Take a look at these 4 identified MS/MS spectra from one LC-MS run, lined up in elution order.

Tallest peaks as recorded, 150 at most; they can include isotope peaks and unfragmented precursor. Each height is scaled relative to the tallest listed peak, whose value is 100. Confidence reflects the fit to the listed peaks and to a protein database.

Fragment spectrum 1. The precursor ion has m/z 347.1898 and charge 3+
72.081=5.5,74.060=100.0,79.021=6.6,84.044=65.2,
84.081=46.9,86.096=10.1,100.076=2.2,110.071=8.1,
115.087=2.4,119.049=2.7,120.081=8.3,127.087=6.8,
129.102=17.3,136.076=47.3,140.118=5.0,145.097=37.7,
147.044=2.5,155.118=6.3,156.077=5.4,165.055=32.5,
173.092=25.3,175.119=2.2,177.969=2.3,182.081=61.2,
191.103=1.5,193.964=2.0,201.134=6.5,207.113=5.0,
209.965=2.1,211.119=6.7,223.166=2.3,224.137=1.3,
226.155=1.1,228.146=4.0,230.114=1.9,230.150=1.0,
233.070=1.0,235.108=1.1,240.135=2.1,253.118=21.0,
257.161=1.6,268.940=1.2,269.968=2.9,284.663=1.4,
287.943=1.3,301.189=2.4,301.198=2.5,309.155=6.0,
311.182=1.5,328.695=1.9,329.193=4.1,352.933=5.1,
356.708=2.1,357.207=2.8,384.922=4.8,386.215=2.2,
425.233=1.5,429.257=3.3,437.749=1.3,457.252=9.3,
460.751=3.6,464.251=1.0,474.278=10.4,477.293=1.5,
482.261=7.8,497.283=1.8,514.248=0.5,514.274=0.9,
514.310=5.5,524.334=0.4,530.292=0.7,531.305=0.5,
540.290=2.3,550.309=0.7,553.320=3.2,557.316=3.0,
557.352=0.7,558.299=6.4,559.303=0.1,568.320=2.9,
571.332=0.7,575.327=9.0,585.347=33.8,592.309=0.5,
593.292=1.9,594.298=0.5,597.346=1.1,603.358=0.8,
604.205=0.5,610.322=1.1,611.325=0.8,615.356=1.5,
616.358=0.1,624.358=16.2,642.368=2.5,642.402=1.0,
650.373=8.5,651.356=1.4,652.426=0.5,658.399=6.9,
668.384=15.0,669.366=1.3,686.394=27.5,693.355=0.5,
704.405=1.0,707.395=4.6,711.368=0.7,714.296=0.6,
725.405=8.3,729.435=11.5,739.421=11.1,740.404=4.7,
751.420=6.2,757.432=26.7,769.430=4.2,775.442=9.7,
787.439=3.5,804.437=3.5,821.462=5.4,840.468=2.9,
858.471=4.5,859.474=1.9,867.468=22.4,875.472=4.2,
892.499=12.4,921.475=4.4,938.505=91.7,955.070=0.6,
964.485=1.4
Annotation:
m/z 182.081: y1
m/z 253.118: y2
m/z 482.261: y4
m/z 610.322: y5
m/z 711.368: y6
m/z 867.468: y7
m/z 938.505: y8
m/z 173.092: b2
m/z 329.193: b3
m/z 558.299: b5
m/z 686.394: b6
m/z 787.439: b7
m/z 858.471: b8
m/z 235.108: y2-H2O
m/z 464.251: y4-H2O
m/z 592.309: y5-H2O
m/z 593.292: y5-NH3
m/z 693.355: y6-H2O
m/z 425.233: y7-H2O(2+)
m/z 921.475: y8-NH3
m/z 460.751: y8-H2O(2+)
m/z 311.182: b3-H2O
m/z 207.113: b4-NH3(2+)
m/z 540.290: b5-H2O
m/z 668.384: b6-H2O
m/z 669.366: b6-NH3
m/z 769.430: b7-H2O
m/z 840.468: b8-H2O
m/z 74.060: a1
m/z 145.097: a2
m/z 301.198: a3
m/z 658.399: a6
m/z 228.146: int(AR)
m/z 230.114: int(TQ)
m/z 230.150: int(KT)
m/z 257.161: int(QK)
m/z 301.189: int(KTA)
m/z 386.215: int(RTQ)
m/z 457.252: int(ARTQ)
m/z 514.310: int(RTQK)
m/z 84.044: imm Q-NH3
m/z 84.081: imm K-NH3
m/z 136.076: imm Y
m/z 559.303: b5 isotope
m/z 594.298: y5-NH3 isotope
m/z 611.325: y5 isotope
m/z 859.474: b8 isotope
Possible sequences:
  TARTQKTAY, 0.99
Mods: none; Formula: C44H74N14O15; Precursor error: +1.7 ppm; From protein: Eukaryotic translation initiation factor 3 subunit D (EIF3D, O15371); Observed mass: 1038.548 Da

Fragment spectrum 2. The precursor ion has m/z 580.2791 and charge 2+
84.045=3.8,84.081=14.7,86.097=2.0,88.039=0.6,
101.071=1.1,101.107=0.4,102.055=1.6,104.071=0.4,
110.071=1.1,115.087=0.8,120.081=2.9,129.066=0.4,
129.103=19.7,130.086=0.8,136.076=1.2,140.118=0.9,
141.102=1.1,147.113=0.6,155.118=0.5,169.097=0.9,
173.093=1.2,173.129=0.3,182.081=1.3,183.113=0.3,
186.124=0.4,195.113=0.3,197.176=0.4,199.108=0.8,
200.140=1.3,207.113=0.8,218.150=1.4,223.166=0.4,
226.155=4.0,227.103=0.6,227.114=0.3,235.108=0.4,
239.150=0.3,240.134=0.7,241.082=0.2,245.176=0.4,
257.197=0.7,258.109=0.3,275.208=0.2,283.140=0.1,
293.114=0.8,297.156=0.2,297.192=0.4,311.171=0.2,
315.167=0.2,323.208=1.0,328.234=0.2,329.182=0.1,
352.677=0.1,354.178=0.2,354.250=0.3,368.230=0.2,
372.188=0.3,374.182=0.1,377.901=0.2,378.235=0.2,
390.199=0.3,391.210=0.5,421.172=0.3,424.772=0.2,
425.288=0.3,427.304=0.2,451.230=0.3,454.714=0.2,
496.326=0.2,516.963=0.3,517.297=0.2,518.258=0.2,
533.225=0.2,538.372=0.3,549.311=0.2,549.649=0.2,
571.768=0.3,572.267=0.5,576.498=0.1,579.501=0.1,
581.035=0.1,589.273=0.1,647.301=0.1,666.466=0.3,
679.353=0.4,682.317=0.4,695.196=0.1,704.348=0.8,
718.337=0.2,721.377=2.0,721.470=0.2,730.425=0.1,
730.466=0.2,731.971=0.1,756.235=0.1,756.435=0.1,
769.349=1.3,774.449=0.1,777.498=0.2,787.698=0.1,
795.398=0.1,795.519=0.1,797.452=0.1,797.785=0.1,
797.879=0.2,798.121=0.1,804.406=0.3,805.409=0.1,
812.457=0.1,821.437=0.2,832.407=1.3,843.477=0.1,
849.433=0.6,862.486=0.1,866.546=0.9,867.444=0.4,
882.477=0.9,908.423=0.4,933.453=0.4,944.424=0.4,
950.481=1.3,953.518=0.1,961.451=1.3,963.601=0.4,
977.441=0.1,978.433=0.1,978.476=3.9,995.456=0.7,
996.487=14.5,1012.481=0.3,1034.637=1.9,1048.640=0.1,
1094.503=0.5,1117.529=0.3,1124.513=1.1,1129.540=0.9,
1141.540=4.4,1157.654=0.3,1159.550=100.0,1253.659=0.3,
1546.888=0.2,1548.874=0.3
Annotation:
m/z 182.081: y1
m/z 682.317: y5
m/z 769.349: y6
m/z 1012.481: y8
m/z 235.108: b2
m/z 391.210: b3
m/z 283.140: b5(2+)
m/z 721.377: b6
m/z 849.433: b7
m/z 978.476: b8
m/z 293.114: y2-H2O
m/z 421.172: y3-H2O
m/z 908.423: y7-NH3
m/z 454.714: y7-NH3(2+)
m/z 995.456: y8-NH3
m/z 374.182: b3-NH3
m/z 704.348: b6-NH3
m/z 352.677: b6-NH3(2+)
m/z 832.407: b7-NH3
m/z 961.451: b8-NH3
m/z 207.113: a2
m/z 821.437: a7
m/z 950.481: a8
m/z 571.768: p-NH3(2+)
m/z 1159.550: p
m/z 84.045: imm E-H2O
m/z 101.071: imm Q
m/z 102.055: imm E
m/z 120.081: imm F
m/z 136.076: imm Y
Possible sequences:
  FSRSSRQEY, 0.90
Mods: none; Formula: C49H74N16O17; Precursor error: +1.6 ppm; From protein: Leucine-rich repeat and calponin homology domain-containing protein 2 (LRCH2, Q5VUJ6); Observed mass: 1158.544 Da

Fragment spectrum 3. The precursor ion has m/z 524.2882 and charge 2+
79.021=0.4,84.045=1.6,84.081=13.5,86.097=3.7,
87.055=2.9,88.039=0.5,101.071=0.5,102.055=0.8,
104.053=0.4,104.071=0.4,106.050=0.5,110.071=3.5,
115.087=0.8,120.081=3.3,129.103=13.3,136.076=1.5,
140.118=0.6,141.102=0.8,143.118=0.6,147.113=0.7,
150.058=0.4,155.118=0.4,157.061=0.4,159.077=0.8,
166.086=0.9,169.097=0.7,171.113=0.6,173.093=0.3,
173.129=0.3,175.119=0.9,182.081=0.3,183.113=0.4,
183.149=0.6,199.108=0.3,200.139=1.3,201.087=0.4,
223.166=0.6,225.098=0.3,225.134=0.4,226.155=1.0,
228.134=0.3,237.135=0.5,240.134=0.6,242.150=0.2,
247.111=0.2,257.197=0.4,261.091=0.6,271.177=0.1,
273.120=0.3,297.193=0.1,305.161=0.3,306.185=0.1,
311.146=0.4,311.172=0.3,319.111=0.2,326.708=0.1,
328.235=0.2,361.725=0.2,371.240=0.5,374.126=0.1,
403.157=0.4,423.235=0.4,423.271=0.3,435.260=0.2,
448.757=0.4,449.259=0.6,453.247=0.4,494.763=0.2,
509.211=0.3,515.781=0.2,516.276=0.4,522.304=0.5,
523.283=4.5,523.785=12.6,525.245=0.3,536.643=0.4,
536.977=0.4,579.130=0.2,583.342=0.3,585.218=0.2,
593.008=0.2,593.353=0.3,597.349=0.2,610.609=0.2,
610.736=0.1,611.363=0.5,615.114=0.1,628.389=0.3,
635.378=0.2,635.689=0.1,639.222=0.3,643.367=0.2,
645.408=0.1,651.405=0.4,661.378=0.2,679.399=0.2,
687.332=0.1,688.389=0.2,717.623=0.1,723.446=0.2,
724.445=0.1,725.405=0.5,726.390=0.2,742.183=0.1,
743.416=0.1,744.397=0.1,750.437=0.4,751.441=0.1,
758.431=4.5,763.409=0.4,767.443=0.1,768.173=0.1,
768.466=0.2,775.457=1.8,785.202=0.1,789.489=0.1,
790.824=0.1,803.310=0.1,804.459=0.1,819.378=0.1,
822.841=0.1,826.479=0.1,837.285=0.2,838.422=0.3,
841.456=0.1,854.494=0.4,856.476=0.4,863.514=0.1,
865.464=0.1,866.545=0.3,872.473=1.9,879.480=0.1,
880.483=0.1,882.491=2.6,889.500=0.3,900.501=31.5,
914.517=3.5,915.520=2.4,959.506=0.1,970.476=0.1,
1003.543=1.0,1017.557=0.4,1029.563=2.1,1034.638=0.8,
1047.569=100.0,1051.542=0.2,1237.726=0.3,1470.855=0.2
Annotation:
m/z 166.086: y1
m/z 423.235: y3
m/z 522.304: y4
m/z 775.457: y6
m/z 889.500: y7
m/z 159.077: b2
m/z 273.120: b3
m/z 726.390: b7
m/z 882.491: b8
m/z 305.161: y2-NH3
m/z 661.378: y5-NH3
m/z 758.431: y6-NH3
m/z 872.473: y7-NH3
m/z 959.506: y8-NH3
m/z 865.464: b8-NH3
m/z 854.494: a8
m/z 515.781: p-NH3(2+)
m/z 1047.569: p
m/z 87.055: imm N
m/z 120.081: imm F
Possible sequences:
  ASNPRVTRF, 0.90
Mods: none; Formula: C45H74N16O13; Precursor error: -0.3 ppm; Observed mass: 1046.562 Da

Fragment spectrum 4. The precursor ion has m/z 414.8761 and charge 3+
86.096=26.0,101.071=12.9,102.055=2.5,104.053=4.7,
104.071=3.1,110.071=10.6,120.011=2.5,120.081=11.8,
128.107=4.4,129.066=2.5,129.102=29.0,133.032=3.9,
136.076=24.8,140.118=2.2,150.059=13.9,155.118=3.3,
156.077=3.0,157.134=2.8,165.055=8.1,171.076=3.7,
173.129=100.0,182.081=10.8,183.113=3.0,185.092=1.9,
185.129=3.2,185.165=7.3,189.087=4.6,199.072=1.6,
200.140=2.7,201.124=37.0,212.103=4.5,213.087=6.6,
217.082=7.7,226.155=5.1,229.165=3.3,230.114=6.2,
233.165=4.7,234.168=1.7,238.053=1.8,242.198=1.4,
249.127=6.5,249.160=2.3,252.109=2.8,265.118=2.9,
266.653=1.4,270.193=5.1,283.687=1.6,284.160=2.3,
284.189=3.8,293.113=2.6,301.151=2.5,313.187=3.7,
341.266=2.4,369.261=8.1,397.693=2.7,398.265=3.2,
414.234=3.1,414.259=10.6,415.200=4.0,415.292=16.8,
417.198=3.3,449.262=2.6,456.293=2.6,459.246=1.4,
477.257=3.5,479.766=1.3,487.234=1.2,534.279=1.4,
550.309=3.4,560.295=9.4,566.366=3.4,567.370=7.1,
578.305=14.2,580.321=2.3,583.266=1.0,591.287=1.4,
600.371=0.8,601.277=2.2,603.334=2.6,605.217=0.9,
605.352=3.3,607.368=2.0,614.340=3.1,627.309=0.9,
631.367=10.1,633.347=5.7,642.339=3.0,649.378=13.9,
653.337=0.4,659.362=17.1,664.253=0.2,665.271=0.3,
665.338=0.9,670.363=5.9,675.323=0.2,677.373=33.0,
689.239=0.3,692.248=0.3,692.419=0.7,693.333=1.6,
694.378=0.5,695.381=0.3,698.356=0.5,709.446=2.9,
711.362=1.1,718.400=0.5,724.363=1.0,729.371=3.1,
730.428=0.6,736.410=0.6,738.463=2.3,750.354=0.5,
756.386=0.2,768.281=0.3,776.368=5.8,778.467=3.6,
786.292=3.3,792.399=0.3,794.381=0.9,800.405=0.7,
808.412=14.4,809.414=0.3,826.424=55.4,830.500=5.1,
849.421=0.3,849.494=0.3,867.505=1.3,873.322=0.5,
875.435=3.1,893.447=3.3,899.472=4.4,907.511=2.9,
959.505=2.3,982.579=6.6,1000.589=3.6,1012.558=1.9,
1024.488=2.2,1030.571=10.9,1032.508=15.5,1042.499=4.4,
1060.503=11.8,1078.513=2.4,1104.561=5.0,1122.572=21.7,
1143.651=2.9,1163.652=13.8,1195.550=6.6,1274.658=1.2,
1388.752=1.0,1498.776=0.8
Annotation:
m/z 150.059: y1
m/z 249.127: y2
m/z 487.234: y4
m/z 601.277: y5
m/z 729.371: y6
m/z 826.424: y7
m/z 1042.499: y9
m/z 201.124: b2
m/z 417.198: b4
m/z 756.386: b7
m/z 893.447: b8
m/z 583.266: y5-H2O
m/z 711.362: y6-H2O
m/z 808.412: y7-H2O
m/z 1024.488: y9-H2O
m/z 183.113: b2-H2O
m/z 284.160: b3-H2O
m/z 875.435: b8-H2O
m/z 173.129: a2
m/z 477.257: int(PKNH)
m/z 578.305: int(PKNHT)
m/z 677.373: int(PKNHTV)
m/z 104.053: imm M
m/z 110.071: imm H
m/z 809.414: y7-H2O isotope
Possible sequences:
  TVTDPKNHTVM, 0.99
Mods: none; Formula: C52H87N15O18S; Precursor error: -0.8 ppm; From protein: Myotubularin-related protein 12 (MTMR12, Q9C0I1); Observed mass: 1241.606 Da

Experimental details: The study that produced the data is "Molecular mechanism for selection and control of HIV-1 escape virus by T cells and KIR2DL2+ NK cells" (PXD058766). Organisms in this study: Homo sapiens and Human immunodeficiency virus 1. Proteolytic digestion was not part of the sample preparation. Source instrument: Q Exactive HF.